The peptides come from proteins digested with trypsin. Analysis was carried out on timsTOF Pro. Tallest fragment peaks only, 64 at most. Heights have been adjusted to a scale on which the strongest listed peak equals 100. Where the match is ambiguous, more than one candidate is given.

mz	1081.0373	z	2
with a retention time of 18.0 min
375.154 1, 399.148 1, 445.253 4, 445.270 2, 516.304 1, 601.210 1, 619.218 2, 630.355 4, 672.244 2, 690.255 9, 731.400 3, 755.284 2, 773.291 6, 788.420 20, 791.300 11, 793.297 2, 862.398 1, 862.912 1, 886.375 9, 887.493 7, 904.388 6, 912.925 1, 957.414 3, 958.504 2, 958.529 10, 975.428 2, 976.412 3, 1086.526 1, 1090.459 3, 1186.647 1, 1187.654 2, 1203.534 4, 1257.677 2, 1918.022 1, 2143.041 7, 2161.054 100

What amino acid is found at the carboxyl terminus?
Lysine, K.

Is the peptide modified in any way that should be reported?
Nope.

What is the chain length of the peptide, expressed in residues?
22 amino acid residues.

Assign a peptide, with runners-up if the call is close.
SGETEDATIADIAVGTNAGQIK
Match probability: 99%

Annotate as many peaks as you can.
b4 (375.154) | y4 (445.270) | y5 (516.304) | b6-H2O (601.210) | b6 (619.218) | y6 (630.355) | b7-H2O (672.244) | b7 (690.255) | y7 (731.400) | b8-H2O (773.291) | y8 (788.420) | b8 (791.300) | b9-H2O (886.375) | y9 (887.493) | b9 (904.388) | b10-H2O (957.414) | y10 (958.529) | b10 (975.428) | b11 (1090.459) | y12 (1186.647) | y12 M+1 (1187.654) | b12 (1203.534) | y13 (1257.677) | precursor (2161.054)

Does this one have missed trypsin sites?
Count: 0.

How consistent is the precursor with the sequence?
Error +2.5 ppm vs. calculated m/z 1081.0346.